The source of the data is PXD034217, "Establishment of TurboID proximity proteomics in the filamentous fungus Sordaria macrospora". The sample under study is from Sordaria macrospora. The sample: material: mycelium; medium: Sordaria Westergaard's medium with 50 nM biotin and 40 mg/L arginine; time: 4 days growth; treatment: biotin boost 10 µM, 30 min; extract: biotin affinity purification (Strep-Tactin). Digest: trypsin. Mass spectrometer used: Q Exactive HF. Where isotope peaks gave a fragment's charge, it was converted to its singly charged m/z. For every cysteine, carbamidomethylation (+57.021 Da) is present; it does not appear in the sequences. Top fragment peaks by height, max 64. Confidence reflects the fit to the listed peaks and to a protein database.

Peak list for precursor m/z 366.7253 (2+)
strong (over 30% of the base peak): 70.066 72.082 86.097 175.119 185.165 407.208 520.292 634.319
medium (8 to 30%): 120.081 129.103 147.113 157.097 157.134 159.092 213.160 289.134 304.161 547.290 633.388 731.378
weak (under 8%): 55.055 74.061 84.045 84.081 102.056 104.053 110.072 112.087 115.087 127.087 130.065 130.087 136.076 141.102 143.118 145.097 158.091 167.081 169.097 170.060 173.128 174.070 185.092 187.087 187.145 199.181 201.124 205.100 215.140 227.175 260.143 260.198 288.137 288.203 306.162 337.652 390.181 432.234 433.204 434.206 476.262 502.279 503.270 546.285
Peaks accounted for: none
Ranking: no reliable match
Precursor neutral mass: 731.436 Da